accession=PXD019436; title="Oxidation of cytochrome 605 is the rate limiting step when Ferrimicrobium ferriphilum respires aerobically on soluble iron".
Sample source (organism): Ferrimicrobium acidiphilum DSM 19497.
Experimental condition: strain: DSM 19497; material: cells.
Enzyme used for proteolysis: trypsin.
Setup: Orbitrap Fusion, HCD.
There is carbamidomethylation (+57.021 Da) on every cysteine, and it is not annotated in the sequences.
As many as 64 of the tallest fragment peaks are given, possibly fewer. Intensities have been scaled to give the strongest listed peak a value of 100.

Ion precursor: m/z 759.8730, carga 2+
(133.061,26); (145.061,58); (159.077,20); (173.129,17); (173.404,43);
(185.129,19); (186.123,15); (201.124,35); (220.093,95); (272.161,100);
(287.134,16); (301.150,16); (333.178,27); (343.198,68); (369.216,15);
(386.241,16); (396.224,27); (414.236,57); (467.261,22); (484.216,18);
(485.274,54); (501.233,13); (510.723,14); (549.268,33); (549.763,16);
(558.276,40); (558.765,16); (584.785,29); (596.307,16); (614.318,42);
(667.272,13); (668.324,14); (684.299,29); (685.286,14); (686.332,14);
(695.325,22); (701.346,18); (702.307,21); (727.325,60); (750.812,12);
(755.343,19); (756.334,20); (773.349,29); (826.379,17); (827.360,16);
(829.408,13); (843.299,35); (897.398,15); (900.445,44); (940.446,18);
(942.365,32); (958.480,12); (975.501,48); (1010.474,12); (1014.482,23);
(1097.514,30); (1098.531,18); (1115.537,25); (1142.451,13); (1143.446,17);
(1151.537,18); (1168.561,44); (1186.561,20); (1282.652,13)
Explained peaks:
- 133.061: y_2
- 220.093: y_3
- 333.178: y_4
- 159.077: b_2
- 272.161: b_3
- 343.198: b_4
- 414.236: b_5
- 485.274: b_6
- 614.318: b_7
- 701.346: b_8
- 829.408: b_9
- 900.445: b_10
- 1014.482: b_11
- 1115.537: b_12
- 396.224: b_5-H2O
- 467.261: b_6-H2O
- 596.307: b_7-H2O
- 1168.561: b_13-H2O
- 386.241: a_5
- 145.061: int. SG
- 173.129: int. LS-CO
- 185.129: int. AL
- 201.124: int. LS
- 287.134: int. SQA
ID: SALAAAESQANTALSGG
Confidence: 99%
Modified residues: none
Formula: C61H103N19O26
Theoretical neutral mass: 1517.7322 Da
Precursor mass error: -0.5 ppm
Share of listed intensity explained: 50%
Bonds covered: 14 of 16
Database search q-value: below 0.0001
Protein: Putative ABC transporter-binding protein (FEAC_27220, A0A0D8FQH5)
Organism: Ferrimicrobium acidiphilum
Cleavage: one end was not made by the enzyme
Residues whose order the peaks leave open: S1-A2